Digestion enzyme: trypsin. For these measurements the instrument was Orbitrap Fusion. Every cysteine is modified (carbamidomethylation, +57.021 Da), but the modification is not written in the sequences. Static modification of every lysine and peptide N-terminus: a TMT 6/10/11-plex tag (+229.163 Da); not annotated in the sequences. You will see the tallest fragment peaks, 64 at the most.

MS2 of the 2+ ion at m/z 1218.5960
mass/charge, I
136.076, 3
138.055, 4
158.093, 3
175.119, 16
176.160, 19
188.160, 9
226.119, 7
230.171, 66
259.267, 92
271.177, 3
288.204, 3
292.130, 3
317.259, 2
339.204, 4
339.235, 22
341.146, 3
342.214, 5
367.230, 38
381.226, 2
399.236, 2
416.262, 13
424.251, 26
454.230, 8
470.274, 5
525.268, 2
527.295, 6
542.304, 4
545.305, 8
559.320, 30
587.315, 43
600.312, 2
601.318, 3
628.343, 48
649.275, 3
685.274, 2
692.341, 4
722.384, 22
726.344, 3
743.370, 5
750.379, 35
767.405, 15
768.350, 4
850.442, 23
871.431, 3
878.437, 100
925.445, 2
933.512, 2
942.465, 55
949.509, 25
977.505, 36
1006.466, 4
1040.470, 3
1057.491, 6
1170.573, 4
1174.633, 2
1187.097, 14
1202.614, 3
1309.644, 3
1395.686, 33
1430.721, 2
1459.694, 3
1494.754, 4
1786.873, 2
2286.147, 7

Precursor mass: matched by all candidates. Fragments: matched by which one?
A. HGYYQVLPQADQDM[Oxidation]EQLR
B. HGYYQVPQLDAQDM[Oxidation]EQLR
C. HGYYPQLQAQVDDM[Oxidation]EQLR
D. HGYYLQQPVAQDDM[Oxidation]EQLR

(B)

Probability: 0.99
Ion assignments:
- 878.437: b5
- 230.171: intact tag
- 942.465: y8-CH4SO
- 628.343: y5-CH4SO
- 587.315: b3
- 367.230: b1
- 977.505: b6
- 750.379: b4
- 1395.686: y12-CH4SO
- 559.320: a3
- 424.251: b2
- 949.509: a6
- 850.442: a5
- 722.384: a4
- 339.235: a1
- 175.119: y1
- 416.262: y3
- 454.230: int. PQLD
- 545.305: y4
- 226.119: int. PQ
- 1057.491: y9-CH4SO
- 527.295: y4-H2O
- 743.370: y6-CH4SO
- 692.341: y5
- 1494.754: y13-CH4SO
- 339.204: int. PQL
- 1006.466: y8
- 1170.573: y10-CH4SO
- 271.177: y2-NH3
- 158.093: y1-NH3
- 288.204: y2
- 292.130: int. YQ
- 1202.614: b8
- 871.431: y7-CH4SO
- 136.076: imm. Y
- 1459.694: y12
- 1430.721: b10
- 399.236: y3-NH3
- 525.268: int. PQLDA
- 925.445: y15 2+